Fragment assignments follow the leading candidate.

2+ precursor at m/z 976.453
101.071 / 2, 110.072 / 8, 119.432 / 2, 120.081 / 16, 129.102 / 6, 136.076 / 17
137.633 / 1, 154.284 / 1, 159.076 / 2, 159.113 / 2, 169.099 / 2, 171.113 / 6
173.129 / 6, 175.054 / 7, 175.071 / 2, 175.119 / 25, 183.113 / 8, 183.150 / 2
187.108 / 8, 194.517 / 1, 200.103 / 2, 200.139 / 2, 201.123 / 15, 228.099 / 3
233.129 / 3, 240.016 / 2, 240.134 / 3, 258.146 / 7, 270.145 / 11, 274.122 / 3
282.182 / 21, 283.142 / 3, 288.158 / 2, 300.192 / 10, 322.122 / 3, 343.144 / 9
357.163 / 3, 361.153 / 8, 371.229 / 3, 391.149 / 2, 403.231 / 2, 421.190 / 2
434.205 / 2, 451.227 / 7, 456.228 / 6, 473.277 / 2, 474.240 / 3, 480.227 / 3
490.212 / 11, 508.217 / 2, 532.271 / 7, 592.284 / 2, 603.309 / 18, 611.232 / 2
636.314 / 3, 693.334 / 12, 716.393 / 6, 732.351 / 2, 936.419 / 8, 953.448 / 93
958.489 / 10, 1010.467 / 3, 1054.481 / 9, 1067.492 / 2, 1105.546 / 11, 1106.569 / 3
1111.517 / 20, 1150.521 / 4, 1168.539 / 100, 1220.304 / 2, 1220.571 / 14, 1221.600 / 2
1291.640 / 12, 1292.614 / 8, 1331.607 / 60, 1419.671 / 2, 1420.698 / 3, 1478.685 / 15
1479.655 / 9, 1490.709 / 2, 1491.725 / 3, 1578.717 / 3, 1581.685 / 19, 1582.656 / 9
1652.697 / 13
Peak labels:
101.071 imm Q
120.081 imm F
136.076 imm Y
159.076 internal GT
159.113 internal SV-28
169.099 internal SV-18
171.113 internal VA
173.129 a2
175.054 internal AC
175.119 y1
183.113 b2-18
187.108 internal SV
201.123 b2
240.134 internal SVA-18
258.146 internal SVA
274.122 internal VAC
282.182 b3-18
300.192 b3
322.122 internal ACF
361.153 internal SVAC
371.229 b4
421.190 internal VACF
434.205 y3-17
451.227 y3
456.228 b5-18
474.240 b5
636.314 y5
693.334 y6
936.419 y8-17
953.448 y8
1054.481 y9
1111.517 y10
1150.521 y11-18
1168.539 y11
1331.607 y12
1478.685 y13
1581.685 y14
1652.697 y15
Proposed peptides: {"LSVACFYGGTPYGGQFER": 0.99}
Modified residues: none; Monoisotopic mass: 1950.8934 Da; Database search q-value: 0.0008; Protein match: Nucleolar RNA helicase 2 (DDX21, Q9NR30); Organism: Homo sapiens; Order not shown by the fragments: L1-S2, P11-Y12, G14-Q15, F16-E17

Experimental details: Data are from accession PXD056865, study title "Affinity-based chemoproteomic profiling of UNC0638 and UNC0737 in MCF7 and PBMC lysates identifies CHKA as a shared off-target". The sample is from Homo sapiens. Recorded for this sample: strain: MCF7; material: whole cell lysate; extract: affinity pull-down on immobilised UNC0965 (biotinylated UNC0638). Proteins were digested with trypsin. Spectrometer: Q Exactive. Fragment m/z values are singly charged equivalents where a charge could be assigned, and as recorded otherwise.